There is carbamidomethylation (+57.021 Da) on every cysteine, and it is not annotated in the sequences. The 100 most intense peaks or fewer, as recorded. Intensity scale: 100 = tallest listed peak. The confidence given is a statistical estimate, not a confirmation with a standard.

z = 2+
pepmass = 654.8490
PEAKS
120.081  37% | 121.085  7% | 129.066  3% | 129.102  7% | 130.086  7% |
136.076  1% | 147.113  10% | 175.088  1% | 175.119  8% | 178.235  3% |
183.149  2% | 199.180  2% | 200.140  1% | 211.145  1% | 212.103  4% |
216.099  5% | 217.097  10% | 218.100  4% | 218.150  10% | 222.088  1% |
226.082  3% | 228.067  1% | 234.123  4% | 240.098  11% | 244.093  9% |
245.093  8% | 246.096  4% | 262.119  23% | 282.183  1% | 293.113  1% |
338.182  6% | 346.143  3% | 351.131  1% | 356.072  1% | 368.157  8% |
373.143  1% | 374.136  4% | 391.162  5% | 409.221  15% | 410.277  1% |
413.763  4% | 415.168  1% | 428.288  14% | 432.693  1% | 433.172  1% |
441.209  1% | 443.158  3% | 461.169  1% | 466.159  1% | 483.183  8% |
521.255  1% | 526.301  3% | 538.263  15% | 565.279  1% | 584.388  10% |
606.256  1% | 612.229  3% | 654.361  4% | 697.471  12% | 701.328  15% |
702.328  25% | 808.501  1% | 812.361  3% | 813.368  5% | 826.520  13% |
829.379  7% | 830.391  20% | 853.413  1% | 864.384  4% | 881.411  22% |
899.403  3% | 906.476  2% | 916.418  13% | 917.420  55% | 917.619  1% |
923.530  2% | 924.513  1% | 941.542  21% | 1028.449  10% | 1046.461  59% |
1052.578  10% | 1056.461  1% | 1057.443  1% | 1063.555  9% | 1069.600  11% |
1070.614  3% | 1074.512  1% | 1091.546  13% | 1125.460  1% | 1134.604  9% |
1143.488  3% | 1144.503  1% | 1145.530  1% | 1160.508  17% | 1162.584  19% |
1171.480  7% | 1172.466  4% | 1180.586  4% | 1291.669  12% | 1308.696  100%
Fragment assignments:
- 129.102: y1-H2O+
- 130.086: y1-NH3+
- 147.113: y1+
- 200.140: y2-H2O+
- 212.103: a2+
- 218.150: y2+
- 222.088: b2-H2O+
- 240.098: b2+
- 282.183: internal PLA
- 351.131: b3-NH3+
- 368.157: b3+
- 410.277: y4-H2O+
- 413.763: y7++
- 428.288: y4+
- 432.693: b7-NH3++
- 441.209: b7++
- 466.159: b4-NH3+
- 483.183: b4+
- 526.301: y9-H2O++
- 584.388: y5+
- 612.229: b5+
- 697.471: y6+
- 808.501: y7-H2O+
- 826.520: y7+
- 853.413: a7+
- 864.384: b7-NH3+
- 881.411: b7+
- 923.530: y8-H2O+
- 924.513: y8-NH3+
- 941.542: y8+
- 1052.578: y9-NH3+
- 1063.555: a9+
- 1069.600: y9+
- 1074.512: b9-NH3+
- 1091.546: b9+
- 1162.584: b10+
- 1308.696: precursor+
Putative peptide: (-17.03)-QQQDELRPLAK
Conf.: 99%
Theoretical neutral mass: 1307.6834 Da
Error: +0.1 ppm
Matched intensity: 42%
Bonds covered: 8 of 10
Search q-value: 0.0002
Order taken from the database: Q1-Q2, P8-L9

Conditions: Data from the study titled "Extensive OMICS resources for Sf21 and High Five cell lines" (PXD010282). Species in the dataset: Spodoptera frugiperda and Trichoplusia ni. Conditions of this sample: strain: High Five; material: cells; extract: tryptic peptides, high pH reversed-phase prefractionated; method: MaxQuant Andromeda peak list, HCD FTMS. Proteins were proteolysed with trypsin. The software merged each recognised isotope cluster into one peak at charge 1.